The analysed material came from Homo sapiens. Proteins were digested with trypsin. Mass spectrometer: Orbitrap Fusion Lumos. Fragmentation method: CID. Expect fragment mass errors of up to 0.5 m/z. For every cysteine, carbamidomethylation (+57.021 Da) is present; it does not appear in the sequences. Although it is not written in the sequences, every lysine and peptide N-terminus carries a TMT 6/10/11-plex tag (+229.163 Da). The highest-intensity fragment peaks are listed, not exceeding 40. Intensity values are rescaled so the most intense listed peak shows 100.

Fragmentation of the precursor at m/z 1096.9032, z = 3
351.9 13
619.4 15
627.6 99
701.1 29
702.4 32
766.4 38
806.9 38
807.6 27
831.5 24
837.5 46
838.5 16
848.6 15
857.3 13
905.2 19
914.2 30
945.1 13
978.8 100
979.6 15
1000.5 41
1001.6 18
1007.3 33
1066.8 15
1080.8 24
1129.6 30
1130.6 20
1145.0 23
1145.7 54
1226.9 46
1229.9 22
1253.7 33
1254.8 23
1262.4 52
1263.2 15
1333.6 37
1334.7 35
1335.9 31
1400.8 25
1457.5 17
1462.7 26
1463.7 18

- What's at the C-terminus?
  Lysine [K].

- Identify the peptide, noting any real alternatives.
  KDEPPLDFPDTLEGFEYAFNEK
Estimated probability: 0.99
Not ruled out: none

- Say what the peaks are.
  [(619.4, "y3"), (766.4, "y4"), (837.5, "y5"), (1000.5, "y6"), (1129.6, "y7"), (1333.6, "y9"), (1462.7, "y10"), (945.1, "y14^2"), (1229.9, "y19^2"), (702.4, "b2"), (351.9, "b2^2"), (831.5, "b3"), (1253.7, "b7"), (627.6, "b7^2"), (1400.8, "b8"), (701.1, "b8^2"), (806.9, "b10^2"), (857.3, "b11^2"), (914.2, "b12^2"), (978.8, "b13^2"), (1007.3, "b14^2"), (1080.8, "b15^2"), (1145.0, "b16^2"), (1226.9, "b17^2"), (1262.4, "b18^2"), (1457.5, "b21^2"), (848.6, "b11-18^2"), (905.2, "b12-18^2"), (838.5, "y5 iso1"), (1001.6, "y6 iso1"), (1130.6, "y7 iso1"), (1254.8, "b7 iso1"), (1334.7, "y9 iso1"), (1463.7, "y10 iso1")]

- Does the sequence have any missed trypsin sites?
  1 altogether: after K1.

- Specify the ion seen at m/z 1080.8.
  m/z 1080.8 represents b15^2, namely the first 15 residues (KDEPPLDFPDTLEGF), charge 2+.